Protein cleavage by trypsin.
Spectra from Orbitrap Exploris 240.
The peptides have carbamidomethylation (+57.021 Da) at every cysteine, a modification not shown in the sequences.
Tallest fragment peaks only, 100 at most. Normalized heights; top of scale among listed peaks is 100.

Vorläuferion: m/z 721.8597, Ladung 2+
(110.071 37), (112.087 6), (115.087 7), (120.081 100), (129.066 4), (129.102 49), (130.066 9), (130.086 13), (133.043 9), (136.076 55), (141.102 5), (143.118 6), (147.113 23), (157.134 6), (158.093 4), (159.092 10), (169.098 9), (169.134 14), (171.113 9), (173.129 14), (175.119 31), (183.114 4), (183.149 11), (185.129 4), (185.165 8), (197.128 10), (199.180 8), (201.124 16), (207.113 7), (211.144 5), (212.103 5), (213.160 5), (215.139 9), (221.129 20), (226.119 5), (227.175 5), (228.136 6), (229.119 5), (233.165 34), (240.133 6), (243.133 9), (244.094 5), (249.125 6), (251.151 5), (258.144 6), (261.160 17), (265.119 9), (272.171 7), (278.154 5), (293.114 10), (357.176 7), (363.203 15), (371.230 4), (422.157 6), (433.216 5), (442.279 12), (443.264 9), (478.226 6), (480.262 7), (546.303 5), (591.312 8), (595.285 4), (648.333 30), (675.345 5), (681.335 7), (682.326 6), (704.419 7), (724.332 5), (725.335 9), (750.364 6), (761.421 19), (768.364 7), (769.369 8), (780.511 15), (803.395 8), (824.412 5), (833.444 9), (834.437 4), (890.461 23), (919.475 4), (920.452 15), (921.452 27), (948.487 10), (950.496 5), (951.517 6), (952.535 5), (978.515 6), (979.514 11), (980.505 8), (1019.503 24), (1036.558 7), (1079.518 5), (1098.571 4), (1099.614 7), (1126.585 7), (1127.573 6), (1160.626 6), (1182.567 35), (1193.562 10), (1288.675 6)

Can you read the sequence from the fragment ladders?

Neutral precursor mass: 1441.705 Da, from m/z 721.8597 at charge 2+.

The y ladder begins at 19.018 (water plus a proton) and is read from the C-terminus:
y1 175.119: +156.101 = R
y3 363.203: +188.084 = a gap (could be S + T, in either order)
y4 478.226: +115.023 = D
y5 591.312: +113.086 = L/I
y6 648.333: +57.021 = G
y7 761.421: +113.088 = L/I
y8 890.461: +129.040 = E
y9 1019.503: +129.042 = E
y10 1182.567: +163.064 = Y
MH+ - last y ion: 260.15 = a gap (could be F + L/I, in either order)

Sequence with mass gaps: (260.15 Da)YEELGLD(188.084 Da)R. L stands for leucine or isoleucine, which have the same mass.

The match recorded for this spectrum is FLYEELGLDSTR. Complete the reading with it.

Gap 260.15 -> FL (260.152)
Gap 188.084 -> ST (188.080)
The peptide's calculated mass is 1441.709 Da.

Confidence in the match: confident
Explained peaks:
imm R-NH3: 112.087
imm F: 120.081
imm Y: 136.076
y1-NH3: 158.093
y1: 175.119
a2: 233.165
b2: 261.160
y3: 363.203
int(YEE): 422.157
y4: 478.226
y5: 591.312
y6: 648.333
y7: 761.421
y8: 890.461
y9: 1019.503
y10: 1182.567
Another precursor seems to contribute: IENIGTLHQLQMLELGSNR, charge 3, m/z 722.71; its peaks: b2 243.133, b3 357.176, y4 433.216, y5 546.303, y6 675.345, y8 919.475, y11 1288.675